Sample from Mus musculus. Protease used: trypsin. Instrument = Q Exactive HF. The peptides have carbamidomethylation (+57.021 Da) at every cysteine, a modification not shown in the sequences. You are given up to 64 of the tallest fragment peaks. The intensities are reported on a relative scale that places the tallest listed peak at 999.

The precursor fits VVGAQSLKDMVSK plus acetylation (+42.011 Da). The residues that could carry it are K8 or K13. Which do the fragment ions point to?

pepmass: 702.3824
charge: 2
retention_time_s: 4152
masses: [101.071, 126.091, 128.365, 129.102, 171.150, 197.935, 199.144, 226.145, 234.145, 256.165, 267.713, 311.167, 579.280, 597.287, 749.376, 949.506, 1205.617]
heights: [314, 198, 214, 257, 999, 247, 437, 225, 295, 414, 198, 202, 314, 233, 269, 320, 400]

y2 at 234.145 and y5 at 579.280 will fit K8 but will not fit K13. K8 is the site: VVGAQSLK[Acetyl]DMVSK.

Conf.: 99%
Ions assigned: {"immonium Q": 101.071, "immonium K(ac)-17": 126.091, "y1-18": 129.102, "a2": 171.150, "b2": 199.144, "y2": 234.145, "b3": 256.165, "y5": 579.280, "y6": 749.376, "y8": 949.506, "y11": 1205.617}